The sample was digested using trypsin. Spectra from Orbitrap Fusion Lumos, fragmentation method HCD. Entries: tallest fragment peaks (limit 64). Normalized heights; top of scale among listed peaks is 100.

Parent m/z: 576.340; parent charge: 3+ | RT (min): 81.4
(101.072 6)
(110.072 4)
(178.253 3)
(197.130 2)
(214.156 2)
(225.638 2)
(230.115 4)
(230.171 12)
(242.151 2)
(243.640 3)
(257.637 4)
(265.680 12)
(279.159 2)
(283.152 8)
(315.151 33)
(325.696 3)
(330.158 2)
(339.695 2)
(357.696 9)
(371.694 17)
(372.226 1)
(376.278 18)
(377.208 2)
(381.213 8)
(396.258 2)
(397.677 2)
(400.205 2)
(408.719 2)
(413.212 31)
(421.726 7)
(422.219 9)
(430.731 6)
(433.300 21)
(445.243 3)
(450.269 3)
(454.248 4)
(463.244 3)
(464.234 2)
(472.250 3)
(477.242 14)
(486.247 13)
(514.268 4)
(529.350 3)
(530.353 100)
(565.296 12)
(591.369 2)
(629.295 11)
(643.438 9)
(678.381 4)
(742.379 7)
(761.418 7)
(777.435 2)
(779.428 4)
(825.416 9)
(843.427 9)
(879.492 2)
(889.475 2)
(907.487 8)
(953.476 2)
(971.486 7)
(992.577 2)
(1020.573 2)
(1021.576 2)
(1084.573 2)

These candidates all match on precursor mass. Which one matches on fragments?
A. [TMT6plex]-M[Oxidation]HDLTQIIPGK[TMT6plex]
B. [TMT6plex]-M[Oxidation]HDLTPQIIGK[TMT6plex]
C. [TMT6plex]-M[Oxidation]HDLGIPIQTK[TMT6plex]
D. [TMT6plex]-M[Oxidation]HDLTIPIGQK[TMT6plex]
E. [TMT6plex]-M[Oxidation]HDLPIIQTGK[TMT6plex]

Answer: A

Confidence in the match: almost certain, 98%
Marked peaks: 101.072: imm(Q), 110.072: imm(H), 214.156: internal QI-CO, 230.115: internal TQ, 230.171: intact tag, 242.151: internal QI, 257.637: b2²⁺, 265.680: y3²⁺, 315.151: b3²⁺, 371.694: b4²⁺, 376.278: y1, 377.208: b1, 413.212: b5-H2O²⁺, 422.219: b5²⁺, 433.300: y2, 450.269: b2-CH4SO, 477.242: b6-H2O²⁺, 486.247: b6²⁺, 514.268: b2, 530.353: y3, 565.296: b3-CH4SO, 629.295: b3, 643.438: y4, 678.381: b4-CH4SO, 742.379: b4, 779.428: b5-CH4SO, 825.416: b5-H2O, 843.427: b5, 907.487: b6-CH4SO, 953.476: b6-H2O, 971.486: b6, 1020.573: b7-CH4SO, 1021.576: b7-CH4SO+i, 1084.573: b7